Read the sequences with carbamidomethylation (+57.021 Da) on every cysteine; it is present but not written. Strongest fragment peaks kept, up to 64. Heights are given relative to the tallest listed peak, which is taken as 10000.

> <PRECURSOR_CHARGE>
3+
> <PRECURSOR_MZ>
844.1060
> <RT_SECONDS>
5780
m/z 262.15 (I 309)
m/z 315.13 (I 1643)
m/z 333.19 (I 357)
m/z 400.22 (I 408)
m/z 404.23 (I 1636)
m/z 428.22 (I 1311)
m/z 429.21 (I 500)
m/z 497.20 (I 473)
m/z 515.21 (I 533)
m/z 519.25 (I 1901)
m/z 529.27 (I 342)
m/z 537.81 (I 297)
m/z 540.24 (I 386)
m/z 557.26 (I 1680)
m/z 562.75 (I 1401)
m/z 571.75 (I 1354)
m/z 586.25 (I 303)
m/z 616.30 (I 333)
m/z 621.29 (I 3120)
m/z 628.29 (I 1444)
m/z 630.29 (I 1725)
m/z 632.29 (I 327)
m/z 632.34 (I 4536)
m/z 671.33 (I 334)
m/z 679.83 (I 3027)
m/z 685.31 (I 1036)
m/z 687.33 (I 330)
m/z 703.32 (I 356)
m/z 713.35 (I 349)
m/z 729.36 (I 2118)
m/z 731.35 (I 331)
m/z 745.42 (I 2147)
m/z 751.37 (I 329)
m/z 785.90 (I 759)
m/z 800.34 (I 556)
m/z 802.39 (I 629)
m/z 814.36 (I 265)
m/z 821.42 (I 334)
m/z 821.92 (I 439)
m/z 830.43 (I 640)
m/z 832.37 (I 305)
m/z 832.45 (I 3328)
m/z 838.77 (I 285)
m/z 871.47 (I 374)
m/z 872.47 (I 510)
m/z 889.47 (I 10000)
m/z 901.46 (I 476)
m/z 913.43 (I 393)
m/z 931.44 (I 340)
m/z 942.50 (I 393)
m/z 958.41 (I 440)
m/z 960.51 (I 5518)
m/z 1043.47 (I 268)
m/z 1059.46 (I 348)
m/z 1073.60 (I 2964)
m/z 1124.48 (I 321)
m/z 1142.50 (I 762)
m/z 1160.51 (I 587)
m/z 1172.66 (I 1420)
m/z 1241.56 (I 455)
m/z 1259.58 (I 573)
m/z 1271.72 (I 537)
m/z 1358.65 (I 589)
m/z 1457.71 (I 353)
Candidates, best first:
* AQDIEAGDGTTTVVVLAGSLLDAASR: 50%
* AQDIEAGDGTTTVVVIAGSLLDAASR: 50%
Neutral mass: 2529.296 Da
Interpreted peaks, assuming the first: {"262.15": "y2", "315.13": "b3", "333.19": "y3", "400.22": "a4", "404.23": "y4", "428.22": "b4", "519.25": "y5", "557.26": "b5", "628.29": "b6", "632.34": "y6", "685.31": "b7", "745.42": "y7", "800.34": "b8", "832.45": "y8", "871.47": "y9-H2O", "889.47": "y9", "942.50": "y10-H2O", "958.41": "b10", "960.51": "y10", "1059.46": "b11", "1073.60": "y11", "1142.50": "b12-H2O", "1160.51": "b12", "1172.66": "y12", "1241.56": "b13-H2O", "1259.58": "b13", "1271.72": "y13", "1358.65": "b14", "1457.71": "b15"}

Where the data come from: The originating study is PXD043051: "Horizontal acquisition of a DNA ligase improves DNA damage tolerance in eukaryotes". Organism of origin: Adineta vaga. Sample conditions: material: whole animal soluble protein extract. Digestion of the proteins employed trypsin. For these measurements the instrument was timsTOF Pro.